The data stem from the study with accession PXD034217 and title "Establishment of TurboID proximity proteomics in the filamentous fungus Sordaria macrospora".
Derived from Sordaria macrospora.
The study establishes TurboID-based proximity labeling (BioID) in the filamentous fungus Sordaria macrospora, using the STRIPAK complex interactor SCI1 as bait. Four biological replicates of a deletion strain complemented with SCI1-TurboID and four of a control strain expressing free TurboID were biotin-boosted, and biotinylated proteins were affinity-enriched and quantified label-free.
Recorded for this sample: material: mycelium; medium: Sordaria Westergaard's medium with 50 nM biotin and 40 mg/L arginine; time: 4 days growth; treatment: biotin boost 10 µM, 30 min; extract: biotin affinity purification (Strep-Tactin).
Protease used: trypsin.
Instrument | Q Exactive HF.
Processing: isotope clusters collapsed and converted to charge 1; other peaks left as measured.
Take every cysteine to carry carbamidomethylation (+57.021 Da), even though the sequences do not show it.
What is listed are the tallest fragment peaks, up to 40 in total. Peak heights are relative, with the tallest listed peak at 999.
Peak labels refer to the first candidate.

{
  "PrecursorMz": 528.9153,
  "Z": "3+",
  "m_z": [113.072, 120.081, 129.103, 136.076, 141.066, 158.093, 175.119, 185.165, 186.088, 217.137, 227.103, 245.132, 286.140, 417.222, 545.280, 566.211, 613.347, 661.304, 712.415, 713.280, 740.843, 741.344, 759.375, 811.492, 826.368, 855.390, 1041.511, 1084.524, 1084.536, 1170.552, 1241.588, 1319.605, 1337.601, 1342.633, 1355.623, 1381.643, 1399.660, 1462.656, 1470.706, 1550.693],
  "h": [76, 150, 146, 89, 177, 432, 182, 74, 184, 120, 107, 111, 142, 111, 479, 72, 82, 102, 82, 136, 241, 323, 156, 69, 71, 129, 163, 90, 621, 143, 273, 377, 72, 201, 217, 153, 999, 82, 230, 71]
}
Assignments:
175.119: y1 +R
417.222: y3 +QN
545.280: y4 +Q
759.375: y6 +VD
1170.552: y9 +E(+21.98)FL
1241.588: y10 +A
1342.633: y11 +T
1399.660: y12 +G
1470.706: y13 +A
186.088: b2 +NA
566.211: b6
713.280: b7 +F
826.368: b8 +L
1381.643: y12-H2O
158.093: a2
120.081: imm(F)
Assignment: NAGTAEFLVDQQNR with a sodium ion in place of a proton (+21.982 Da) (unlocalised), 90%
Protein match: Pyruvate carboxylase (SMACR_05967, A0A8S8ZUM7)
Residues: 293-306
Organism: Sordaria macrospora